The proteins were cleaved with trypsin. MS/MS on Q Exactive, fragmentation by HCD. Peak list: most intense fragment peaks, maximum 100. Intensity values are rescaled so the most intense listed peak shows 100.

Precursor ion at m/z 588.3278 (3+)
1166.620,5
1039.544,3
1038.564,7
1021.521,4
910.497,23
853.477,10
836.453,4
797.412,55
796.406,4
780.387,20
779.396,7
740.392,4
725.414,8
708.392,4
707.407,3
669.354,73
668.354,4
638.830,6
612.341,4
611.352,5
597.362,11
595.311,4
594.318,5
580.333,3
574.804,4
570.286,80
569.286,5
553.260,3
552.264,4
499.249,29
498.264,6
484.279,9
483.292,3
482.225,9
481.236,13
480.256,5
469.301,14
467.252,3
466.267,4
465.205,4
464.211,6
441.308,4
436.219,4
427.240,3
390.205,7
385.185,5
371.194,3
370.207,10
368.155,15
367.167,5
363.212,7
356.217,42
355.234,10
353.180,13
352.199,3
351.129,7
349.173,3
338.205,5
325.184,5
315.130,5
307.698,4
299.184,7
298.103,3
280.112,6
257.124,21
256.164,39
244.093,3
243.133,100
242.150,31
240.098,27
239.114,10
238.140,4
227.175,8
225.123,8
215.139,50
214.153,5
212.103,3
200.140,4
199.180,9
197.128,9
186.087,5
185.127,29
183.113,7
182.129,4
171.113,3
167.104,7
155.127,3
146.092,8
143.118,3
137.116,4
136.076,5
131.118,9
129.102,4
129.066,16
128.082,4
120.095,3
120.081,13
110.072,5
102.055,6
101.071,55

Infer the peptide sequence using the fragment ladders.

The precursor ion at m/z 588.3278 carries charge 3+, so its neutral mass is 1761.962 Da.

Take water plus a proton (19.018) as the start and read the y series from the C-terminus:
y1 185.127: +166.109 = R(+10.01)
y2 256.164: +71.037 = A
y4 499.249: +243.085 = maybe D + Q, or E + N, or G + W; order not shown
y5 570.286: +71.037 = A
y6 669.354: +99.068 = V
y7 797.412: +128.058 = Q
y8 910.497: +113.085 = L/I
y9 1038.564: +128.067 = Q
y10 1166.620: +128.056 = Q
From the last y ion up to MH+: 596.35 = unidentified residues

The b series is read from the N-terminus and starts from a proton (1.007):
b2 243.133: +242.126 = maybe E + L/I, or K + N; order not shown
b3 356.217: +113.084 = L/I
b4 469.301: +113.084 = L/I
b5 597.362: +128.061 = Q
b6 725.414: +128.052 = Q
b7 853.477: +128.063 = Q

Reading, N- to C-terminus: [gap 242.126]LLQQQLQVA[gap 243.085]AR[+10.0083] (unresolved stretches are given as masses). Leu and Ile weigh the same, so both are written L.

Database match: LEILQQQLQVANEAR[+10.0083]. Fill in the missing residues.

242.126 Da is LE, whose residues add up to 242.127.
243.085 Da is NE, whose residues add up to 243.086.
Peptide mass: 1761.961 Da (calculated).

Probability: 90%
Could also be: LEILQQQLQVAENAR[+10.0083] (5%)
Peak labels (top candidate):
101.071: imm(Q)
102.055: imm(E)
143.118: VA-CO internal
171.113: VA internal
185.127: y1
186.087: AN internal
199.180: IL-CO internal
214.153: LQ-CO internal
215.139: a2
225.123: b2-H2O
227.175: IL internal
242.150: LQ internal
243.133: b2
244.093: NE internal
256.164: y2
257.124: QQ internal
315.130: ANE internal
338.205: b3-H2O
355.234: ILQ internal
356.217: b3
370.207: LQQ internal
385.185: QQQ internal
390.205: y7-H2O++
441.308: a4
469.301: b4
481.236: y4-H2O
482.225: y4-NH3
483.292: ILQQ internal
484.279: EILQ internal
498.264: LQQQ internal
499.249: y4
553.260: y5-NH3
570.286: y5
574.804: y10-H2O++
580.333: b5-NH3
597.362: b5
638.830: y11-H2O++
669.354: y6
707.407: b6-H2O
708.392: b6-NH3
725.414: b6
779.396: y7-H2O
780.387: y7-NH3
797.412: y7
836.453: b7-NH3
853.477: b7
910.497: y8
1021.521: y9-NH3
1038.564: y9
1166.620: y10